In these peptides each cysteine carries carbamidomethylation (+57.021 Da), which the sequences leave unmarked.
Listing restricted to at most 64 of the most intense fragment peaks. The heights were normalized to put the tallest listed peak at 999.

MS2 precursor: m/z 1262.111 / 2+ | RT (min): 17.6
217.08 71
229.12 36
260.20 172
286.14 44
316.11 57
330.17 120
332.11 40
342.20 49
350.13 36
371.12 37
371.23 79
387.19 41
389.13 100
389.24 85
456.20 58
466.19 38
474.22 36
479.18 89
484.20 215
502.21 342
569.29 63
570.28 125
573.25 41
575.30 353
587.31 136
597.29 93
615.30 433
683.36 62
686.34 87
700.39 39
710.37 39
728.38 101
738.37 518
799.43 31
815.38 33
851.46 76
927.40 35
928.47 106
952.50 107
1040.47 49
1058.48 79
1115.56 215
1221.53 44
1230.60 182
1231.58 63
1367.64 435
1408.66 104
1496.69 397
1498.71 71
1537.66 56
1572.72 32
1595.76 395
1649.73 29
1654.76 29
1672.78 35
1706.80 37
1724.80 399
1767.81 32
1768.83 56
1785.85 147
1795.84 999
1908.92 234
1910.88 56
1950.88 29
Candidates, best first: {"LGDTDLIAEVEHDYTIYGEELK": "near certain"}
Formula: C112H171N25O41
Theoretical neutral mass: 2522.2064 Da
Share of listed intensity explained: 84%
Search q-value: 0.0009
Protein: Urease subunit beta (ureB, P69996)
Organism: Helicobacter pylori
Observed mass: 2522.207 Da
Marked peaks:
ion	m/z
DT internal	217.08
DL internal	229.12
y2	260.20
b3	286.14
GEE internal	316.11
TDL internal	330.17
DTD internal	332.11
DLI internal	342.20
YGE internal	350.13
y3-H2O	371.23
b4	387.19
GDTD internal	389.13
y3	389.24
a5	474.22
YGEE internal	479.18
b5-H2O	484.20
b5	502.21
y5	575.30
b6-H2O	597.29
b6	615.30
a7	700.39
b7-H2O	710.37
b7	728.38
y6	738.37
b8	799.43
y7	851.46
b9	928.47
y8	952.50
y9	1115.56
y10	1230.60
y11	1367.64
b13	1408.66
y12	1496.69
y13	1595.76
b15-H2O	1654.76
b15	1672.78
y14-H2O	1706.80
y14	1724.80
b16	1785.85
y15	1795.84
y16	1908.92

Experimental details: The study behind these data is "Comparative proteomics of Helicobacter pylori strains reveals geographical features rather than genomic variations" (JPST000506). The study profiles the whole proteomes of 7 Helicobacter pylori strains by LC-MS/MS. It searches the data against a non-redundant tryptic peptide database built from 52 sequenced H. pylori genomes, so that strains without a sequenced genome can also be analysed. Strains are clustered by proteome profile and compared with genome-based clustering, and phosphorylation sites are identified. Sample conditions: organism: Helicobacter pylori. Digest: trypsin.